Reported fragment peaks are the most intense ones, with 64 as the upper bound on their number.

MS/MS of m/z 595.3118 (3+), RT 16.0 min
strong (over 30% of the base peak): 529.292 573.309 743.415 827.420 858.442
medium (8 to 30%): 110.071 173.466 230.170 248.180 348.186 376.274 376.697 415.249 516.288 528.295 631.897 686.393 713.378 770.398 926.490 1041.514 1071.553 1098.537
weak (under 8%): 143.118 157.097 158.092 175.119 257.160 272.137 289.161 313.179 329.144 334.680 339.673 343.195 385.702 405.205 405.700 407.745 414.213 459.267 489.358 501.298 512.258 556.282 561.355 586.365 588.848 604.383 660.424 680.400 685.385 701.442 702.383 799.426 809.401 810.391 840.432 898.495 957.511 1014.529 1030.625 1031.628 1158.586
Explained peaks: [(573.309, "y7"), (529.292, "b3"), (827.420, "b7"), (858.442, "y10"), (743.415, "y9"), (1098.537, "b10"), (516.288, "y6"), (713.378, "b5"), (1071.553, "y13"), (770.398, "b6"), (230.170, "whole tag"), (686.393, "y8"), (926.490, "b8"), (1041.514, "b9"), (415.249, "b2"), (289.161, "y3"), (501.298, "a3"), (459.267, "y5"), (957.511, "y11"), (898.495, "a8"), (799.426, "a7"), (175.119, "y1"), (810.391, "b7-NH3"), (840.432, "y10-H2O"), (272.137, "y3-NH3"), (157.097, "internal GV"), (1014.529, "y12"), (685.385, "a5"), (329.144, "internal GGVD"), (556.282, "y7-NH3"), (1158.586, "y14"), (158.092, "y1-NH3")]
Candidates, best first:
* [TMT6plex]-ANNPSGGVDGIGGGIGGR (confidence 99%)
Formula: C70[13C]4H123N24[15N]O26
Theoretical neutral mass: 1782.9176 Da
Precursor mass error: -2.2 ppm
Cleavages seen: 14 of 17
Protein's organism: Chaetomium thermophilum
Stretches of unproven order: A1-N2, G14-I15

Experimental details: Taxon: Thermochaetoides thermophila. The proteins underwent trypsin digestion. Instrument and fragmentation method: Q Exactive Plus, HCD.